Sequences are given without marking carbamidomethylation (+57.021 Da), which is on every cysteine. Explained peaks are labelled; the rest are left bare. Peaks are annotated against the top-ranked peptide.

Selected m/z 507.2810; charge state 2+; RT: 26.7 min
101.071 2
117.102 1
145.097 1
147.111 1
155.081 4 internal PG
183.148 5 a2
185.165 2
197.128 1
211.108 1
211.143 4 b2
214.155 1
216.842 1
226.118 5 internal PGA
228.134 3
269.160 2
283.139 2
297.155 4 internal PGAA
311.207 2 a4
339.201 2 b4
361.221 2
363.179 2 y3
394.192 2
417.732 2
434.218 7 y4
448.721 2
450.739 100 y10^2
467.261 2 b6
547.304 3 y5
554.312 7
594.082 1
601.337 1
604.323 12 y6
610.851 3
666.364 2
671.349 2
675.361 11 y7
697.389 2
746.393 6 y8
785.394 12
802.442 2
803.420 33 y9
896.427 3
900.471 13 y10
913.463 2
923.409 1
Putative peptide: IPGAAGIAGMR - 99%
Modified residues: none
Formula: C43H76N14O12S
Mass error: -1.3 ppm
Cleavages seen: 8 of 10
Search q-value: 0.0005
Species: Ferrimicrobium acidiphilum
Neutral mass: 1012.547 Da
Specificity: one end was not made by the enzyme
Order not shown by the fragments: G9-R11

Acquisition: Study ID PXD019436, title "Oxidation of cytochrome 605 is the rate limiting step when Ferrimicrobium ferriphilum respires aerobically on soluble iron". Organism(s): Ferrimicrobium acidiphilum DSM 19497. Conditions of this sample: strain: DSM 19497; material: cells. Cleavage enzyme: trypsin. Fragmentation by HCD; spectra measured on Orbitrap Fusion.